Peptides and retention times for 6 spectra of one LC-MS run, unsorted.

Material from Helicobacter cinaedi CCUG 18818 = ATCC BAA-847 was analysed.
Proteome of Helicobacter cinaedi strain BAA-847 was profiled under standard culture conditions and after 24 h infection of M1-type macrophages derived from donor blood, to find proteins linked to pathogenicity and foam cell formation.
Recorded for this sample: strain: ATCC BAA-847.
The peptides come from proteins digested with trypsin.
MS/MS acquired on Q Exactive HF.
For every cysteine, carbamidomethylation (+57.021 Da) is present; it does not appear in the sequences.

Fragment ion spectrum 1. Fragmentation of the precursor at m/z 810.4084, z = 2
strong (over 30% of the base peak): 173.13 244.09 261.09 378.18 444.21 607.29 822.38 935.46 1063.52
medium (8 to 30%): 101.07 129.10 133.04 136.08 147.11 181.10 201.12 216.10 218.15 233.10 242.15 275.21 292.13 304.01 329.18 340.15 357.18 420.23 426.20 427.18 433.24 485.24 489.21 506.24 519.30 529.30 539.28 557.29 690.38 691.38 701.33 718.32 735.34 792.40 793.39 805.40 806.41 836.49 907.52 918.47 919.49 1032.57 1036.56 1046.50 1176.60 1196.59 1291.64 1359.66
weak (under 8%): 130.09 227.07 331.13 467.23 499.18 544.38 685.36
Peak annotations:
y1 +K: 147.11
y2 +A: 218.15
y3 +C: 378.18
y4 +Q: 506.24
y5 +T: 607.29
y6 +Q: 735.34
y7 +S: 822.38
y8 +I: 935.46
y9 +Q: 1063.52
y10 +L: 1176.60
y11 +D: 1291.64
b2 +SL: 201.12
b3 +Q: 329.18
b4 +D: 444.21
b5 +L: 557.29
b6 +Q: 685.36
y1-H2O: 129.10
y1-NH3: 130.09
y4-NH3: 489.21
y6-NH3: 718.32
y9-NH3: 1046.50
b4-H2O: 426.20
b4-NH3: 427.18
b5-H2O: 539.28
a2: 173.13
a5: 529.30
int SQ: 216.10
int LQ: 242.15
int QD: 244.09
int LQD: 357.18
int QDLQ: 485.24
immonium Q: 101.07
immonium C(cam): 133.04
Candidate sequences:
  SLQDLQISQTQCAK [99%]
RT: 65.8 min

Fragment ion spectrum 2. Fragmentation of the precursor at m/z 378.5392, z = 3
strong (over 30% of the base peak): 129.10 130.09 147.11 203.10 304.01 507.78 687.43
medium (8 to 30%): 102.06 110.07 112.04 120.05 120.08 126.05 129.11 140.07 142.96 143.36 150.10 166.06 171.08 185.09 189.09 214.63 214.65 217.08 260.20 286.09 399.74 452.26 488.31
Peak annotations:
y1 +K: 147.11
y2 +I: 260.20
y4 +DI: 488.31
y6 +AK: 687.43
y8^2+ +SE: 452.26
y1-H2O: 129.10
y1-NH3: 130.09
y7-H2O^2+: 399.74
y9-H2O^2+: 507.78
a2: 203.10
int ES-CO: 189.09
int ES: 217.08
immonium E: 102.06
Candidate sequences:
  TESEAKDIIK [99%]
RT: 31.5 min

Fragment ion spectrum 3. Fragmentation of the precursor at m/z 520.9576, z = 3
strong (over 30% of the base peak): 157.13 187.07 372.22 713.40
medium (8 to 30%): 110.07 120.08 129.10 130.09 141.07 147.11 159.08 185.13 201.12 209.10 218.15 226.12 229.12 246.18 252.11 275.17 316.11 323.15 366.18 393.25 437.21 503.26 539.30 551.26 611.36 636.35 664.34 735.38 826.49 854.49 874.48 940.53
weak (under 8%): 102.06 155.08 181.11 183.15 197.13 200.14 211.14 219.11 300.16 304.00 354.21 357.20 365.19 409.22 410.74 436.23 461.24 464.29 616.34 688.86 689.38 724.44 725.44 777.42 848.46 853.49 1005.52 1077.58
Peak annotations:
y1 +K: 147.11
y2 +A: 218.15
y3 +G: 275.17
y4 +P: 372.22
y5 +M: 503.26
y6 +L: 616.34
y7 +P: 713.40
y7^2+: 357.20
y8 +L: 826.49
y9 +N: 940.53
y10 +H: 1077.58
y10^2+: 539.30
y13^2+ +DIA: 688.86
b2 +AL: 185.13
b3 +D: 300.16
b7: 735.38
b8 +L: 848.46
y1-H2O: 129.10
y1-NH3: 130.09
y2-H2O: 200.14
y2-NH3: 201.12
y4-H2O: 354.21
a2: 157.13
int PG: 155.08
int AH-CO: 181.11
int LP-CO: 183.15
int AH: 209.10
int LP: 211.14
int PGA: 226.12
int LD: 229.12
int HN: 252.11
int AHN: 323.15
int HNL: 365.19
int IAHN: 436.23
int DIAH: 437.21
immonium H: 110.07
Candidate sequences:
  ALDIAHNLPLMPGAK [99%]
Likely co-fragmented peptide: GEEIFAFVK, 2+, precursor 520.28. Ions: b2 187.07, y2 246.18, b3 316.11, y3 393.25, y4 464.29, y5 611.36, y6 724.44, y7 853.49
RT: 99.3 min

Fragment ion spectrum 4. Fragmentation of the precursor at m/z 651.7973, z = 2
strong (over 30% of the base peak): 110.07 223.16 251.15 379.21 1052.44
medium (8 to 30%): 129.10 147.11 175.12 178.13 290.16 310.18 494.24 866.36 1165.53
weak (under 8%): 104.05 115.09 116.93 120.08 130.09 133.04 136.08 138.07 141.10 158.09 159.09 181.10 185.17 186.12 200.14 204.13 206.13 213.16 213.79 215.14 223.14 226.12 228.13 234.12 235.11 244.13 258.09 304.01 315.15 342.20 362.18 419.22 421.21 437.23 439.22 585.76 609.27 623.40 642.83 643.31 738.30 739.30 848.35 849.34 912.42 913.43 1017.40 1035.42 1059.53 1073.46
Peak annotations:
y1 +R: 175.12
y3 +GF: 379.21
y4 +D: 494.24
y5 +D: 609.27
y6 +E: 738.30
y7 +Q: 866.36
y8 +W: 1052.44
y9 +I: 1165.53
b2 +HI: 251.15
b3 +W: 437.23
y1-NH3: 158.09
y3-NH3: 362.18
y7-H2O: 848.35
y7-NH3: 849.34
y8-NH3: 1035.42
b3-H2O: 419.22
a2: 223.16
int WQ: 315.15
immonium H: 110.07
immonium F: 120.08
immonium W: 159.09
Candidate sequences:
  HIWQEDDGFR [99%]
RT: 59.0 min

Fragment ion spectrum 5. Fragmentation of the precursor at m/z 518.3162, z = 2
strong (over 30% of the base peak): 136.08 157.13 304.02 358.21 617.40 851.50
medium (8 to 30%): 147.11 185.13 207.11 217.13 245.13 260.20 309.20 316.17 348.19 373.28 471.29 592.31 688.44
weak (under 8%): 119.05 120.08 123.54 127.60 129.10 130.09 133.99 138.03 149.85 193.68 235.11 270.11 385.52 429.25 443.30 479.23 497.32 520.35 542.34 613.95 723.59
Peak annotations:
y1 +K: 147.11
y2 +L: 260.20
y3 +L: 373.28
y4 +F: 520.35
y5 +P: 617.40
y5^2+: 309.20
y6 +A: 688.44
y7 +Y: 851.50
b2 +AL: 185.13
b3 +Y: 348.19
y1-H2O: 129.10
y1-NH3: 130.09
a2: 157.13
int YA-CO: 207.11
int PF-CO: 217.13
int YA: 235.11
int PF: 245.13
int APF: 316.17
int PFL: 358.21
int APFL: 429.25
int PFLL: 471.29
int YAPF: 479.23
immonium F: 120.08
immonium Y: 136.08
Candidate sequences:
  ALYAPFLLK [99%]
RT: 110.6 min

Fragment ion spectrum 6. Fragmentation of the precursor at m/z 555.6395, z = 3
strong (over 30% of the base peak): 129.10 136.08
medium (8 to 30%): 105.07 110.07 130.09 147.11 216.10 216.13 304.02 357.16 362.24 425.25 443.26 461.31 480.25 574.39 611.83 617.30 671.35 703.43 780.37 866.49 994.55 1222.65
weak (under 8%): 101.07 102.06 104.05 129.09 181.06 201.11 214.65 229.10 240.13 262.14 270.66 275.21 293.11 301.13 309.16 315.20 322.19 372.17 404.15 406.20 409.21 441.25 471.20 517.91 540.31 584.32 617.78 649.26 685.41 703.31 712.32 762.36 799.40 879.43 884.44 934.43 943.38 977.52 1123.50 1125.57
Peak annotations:
y1 +K: 147.11
y2 +K: 275.21
y3 +S: 362.24
y4 +V: 461.31
y5 +I: 574.39
y6 +E: 703.43
y7 +Y: 866.49
y8 +Q: 994.55
y10 +PM: 1222.65
y10^2+: 611.83
b2 +SQ: 216.10
b4 +KV: 443.26
b5 +P: 540.31
b5^2+: 270.66
b6 +M: 671.35
y1-H2O: 129.10
y1-NH3: 130.09
y8-NH3: 977.52
b4-H2O: 425.25
int PM-CO: 201.11
int SK: 216.13
int PM: 229.10
int YE: 293.11
int VSK: 315.20
int PMQ: 357.16
int YEI: 406.20
int PMQYE: 649.26
immonium Q: 101.07
immonium E: 102.06
immonium M: 104.05
immonium Y: 136.08
Candidate sequences:
  SQKVPMQYEIVSKK [99%]
RT: 47.2 min